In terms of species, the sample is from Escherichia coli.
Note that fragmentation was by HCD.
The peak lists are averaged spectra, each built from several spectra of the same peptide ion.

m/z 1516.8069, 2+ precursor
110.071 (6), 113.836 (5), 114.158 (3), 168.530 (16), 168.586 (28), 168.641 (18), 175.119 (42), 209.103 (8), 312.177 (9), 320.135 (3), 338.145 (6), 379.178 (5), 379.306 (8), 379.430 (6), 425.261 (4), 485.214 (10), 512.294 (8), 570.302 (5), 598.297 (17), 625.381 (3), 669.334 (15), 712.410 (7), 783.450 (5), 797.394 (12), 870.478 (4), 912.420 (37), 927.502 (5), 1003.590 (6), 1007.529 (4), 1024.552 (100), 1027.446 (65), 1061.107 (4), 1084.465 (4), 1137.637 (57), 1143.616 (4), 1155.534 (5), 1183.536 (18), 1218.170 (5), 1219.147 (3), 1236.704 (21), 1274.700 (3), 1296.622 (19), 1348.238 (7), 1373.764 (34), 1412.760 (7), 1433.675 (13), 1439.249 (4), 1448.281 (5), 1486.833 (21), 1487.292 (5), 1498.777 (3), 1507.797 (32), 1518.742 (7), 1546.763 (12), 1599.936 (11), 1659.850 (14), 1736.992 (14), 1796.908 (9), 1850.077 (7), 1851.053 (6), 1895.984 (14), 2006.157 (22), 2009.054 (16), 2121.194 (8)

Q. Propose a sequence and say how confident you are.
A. HAEFLAQDDGVIHLLHVLPGSASLSLHR [high, 99%]

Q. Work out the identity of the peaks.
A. imm(H) = 110.07; y1 = 175.12; b2 = 209.10; y2 = 312.18; b3-H2O = 320.14; b3 = 338.15; y3 = 425.26; b4 = 485.21; y4 = 512.29; a5 = 570.30; b5 = 598.30; y5 = 625.38; b6 = 669.33; y6 = 712.41; y7 = 783.45; b7 = 797.39; y8 = 870.48; b8 = 912.42; y9 = 927.50; y19(2+) = 1003.59; y10-NH3 = 1007.53; y10 = 1024.55; b9 = 1027.45; y20(2+) = 1061.11; b10 = 1084.47; y11 = 1137.64; a11 = 1155.53; b11 = 1183.54; y23(2+) = 1218.17; y12 = 1236.70; y24(2+) = 1274.70; b12 = 1296.62; y25(2+) = 1348.24; y13 = 1373.76; y26(2+) = 1412.76; b13 = 1433.68; y27(2+) = 1448.28; p-H2O(2+) = 1507.80; b14 = 1546.76; y15 = 1599.94; b15 = 1659.85; y16 = 1736.99; b16 = 1796.91; y17 = 1850.08; y17 iso1 = 1851.05; b17 = 1895.98; y19 = 2006.16; b18 = 2009.05; y20 = 2121.19

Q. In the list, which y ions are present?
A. y1, y2, y3, y4, y5, y6, y7, y8, y9, y10, y11, y12, y13, y15, y16, y17, y19, y20, y23, y24, y25, y26 and y27.

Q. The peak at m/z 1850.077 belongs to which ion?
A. The peak at m/z 1850.077 belongs to y17, i.e. the last 17 residues (IHLLHVLPGSASLSLHR), charge 1+.